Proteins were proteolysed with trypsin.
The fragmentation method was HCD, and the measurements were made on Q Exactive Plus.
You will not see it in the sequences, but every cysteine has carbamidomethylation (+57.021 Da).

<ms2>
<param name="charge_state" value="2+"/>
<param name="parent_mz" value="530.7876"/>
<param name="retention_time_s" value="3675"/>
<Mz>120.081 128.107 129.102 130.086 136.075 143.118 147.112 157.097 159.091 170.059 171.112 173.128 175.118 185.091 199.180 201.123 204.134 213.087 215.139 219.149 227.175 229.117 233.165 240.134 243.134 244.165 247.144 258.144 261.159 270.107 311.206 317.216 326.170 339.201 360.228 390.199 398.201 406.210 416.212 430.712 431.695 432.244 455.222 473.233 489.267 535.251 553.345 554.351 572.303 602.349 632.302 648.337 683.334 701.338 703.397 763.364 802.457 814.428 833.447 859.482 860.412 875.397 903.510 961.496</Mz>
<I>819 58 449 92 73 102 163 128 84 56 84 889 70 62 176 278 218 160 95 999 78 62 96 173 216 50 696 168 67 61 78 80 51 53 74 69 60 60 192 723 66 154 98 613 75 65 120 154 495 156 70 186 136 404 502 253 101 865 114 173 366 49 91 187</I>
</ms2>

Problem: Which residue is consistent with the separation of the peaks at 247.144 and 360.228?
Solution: Gap: 113.084 | Match: leucine or isoleucine (L/I) | Residue mass: 113.084

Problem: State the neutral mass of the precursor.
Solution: 1059.561 Da, found by subtracting 1.00728 from the m/z and multiplying the difference by 2.

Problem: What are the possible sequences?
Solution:
#1 VFLEVGPDGK (near certain, 99%)

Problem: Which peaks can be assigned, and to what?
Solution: 120.081 (F immonium), 129.102 (y1-H2O), 130.086 (y1-NH3), 147.112 (y1), 157.097 (int VG), 185.091 (int PD-CO), 201.123 (int EV-CO), 204.134 (y2), 213.087 (int PD), 215.139 (int LE-CO), 219.149 (a2), 229.117 (int EV), 233.165 (int FL-CO), 243.134 (int LE), 247.144 (b2), 261.159 (int FL), 270.107 (int GPD), 360.228 (b3), 390.199 (int FLE), 398.201 (y4-H2O), 416.212 (y4), 455.222 (y5-H2O), 473.233 (y5), 489.267 (b4), 572.303 (y6), 683.334 (y7-H2O), 701.338 (y7), 814.428 (y8), 961.496 (y9)

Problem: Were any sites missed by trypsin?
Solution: It has none.

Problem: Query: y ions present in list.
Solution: y1, y2, y4, y5, y6, y7, y8 and y9.

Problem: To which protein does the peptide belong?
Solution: Uncharacterized protein (Mp_3g10100, A0AAF6AZ95), residues 156 to 165; the same sequence is also encoded elsewhere (other genes: 1).

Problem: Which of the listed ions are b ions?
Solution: b2, b3 and b4.